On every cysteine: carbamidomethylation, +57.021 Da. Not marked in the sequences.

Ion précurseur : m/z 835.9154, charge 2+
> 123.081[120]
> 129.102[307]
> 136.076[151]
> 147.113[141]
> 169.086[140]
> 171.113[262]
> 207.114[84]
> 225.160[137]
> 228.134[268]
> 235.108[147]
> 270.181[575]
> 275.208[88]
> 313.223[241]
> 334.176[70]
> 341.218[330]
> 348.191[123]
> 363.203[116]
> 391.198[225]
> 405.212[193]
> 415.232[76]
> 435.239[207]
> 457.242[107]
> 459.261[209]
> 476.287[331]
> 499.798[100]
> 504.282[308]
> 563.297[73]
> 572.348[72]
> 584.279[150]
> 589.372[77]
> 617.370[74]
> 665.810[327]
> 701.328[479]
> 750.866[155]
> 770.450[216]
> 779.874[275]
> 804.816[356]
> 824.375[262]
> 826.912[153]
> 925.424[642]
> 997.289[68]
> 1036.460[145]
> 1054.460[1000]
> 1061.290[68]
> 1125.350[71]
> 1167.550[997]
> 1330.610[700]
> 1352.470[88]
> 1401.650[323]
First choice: IGVAYLETCTQCKK
ID confidence: firm, 99%
Mods: only the fixed ones | Formula: C71H119N19O23S2 | Explained intensity: 80% | Bonds covered: 11 of 13 | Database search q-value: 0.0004 | Neutral mass: 1669.816 Da | Order not shown by the fragments: I1-G2, C9-T10
Fragment ions: 147.113 is y(1)+, 275.208 is y(2)+, 435.239 is y(3)+, 563.297 is y(4)+, 824.375 is y(6)+, 925.424 is y(7)+, 1054.460 is y(8)+, 1167.550 is y(9)+, 584.279 is y(9)++, 1330.610 is y(10)+, 665.810 is y(10)++, 1401.650 is y(11)+, 701.328 is y(11)++, 750.866 is y(12)++, 171.113 is b(2)+, 270.181 is b(3)+, 341.218 is b(4)+, 504.282 is b(5)+, 617.370 is b(6)+, 129.102 is y(1)-H2O+, 1036.460 is y(8)-H2O+, 313.223 is a(4)+, 476.287 is a(5)+, 589.372 is a(6)+, 826.912 is parent-H2O++, 207.114 is internal-AY-CO, 228.134 is internal-GVA, 235.108 is internal-AY, 334.176 is internal-VAY, 348.191 is internal-AYL, 391.198 is internal-GVAY, 136.076 is Imm-Y

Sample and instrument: Source species: Xenopus laevis. The enzyme used for digestion was trypsin. What were the spectra measured on? Q Exactive.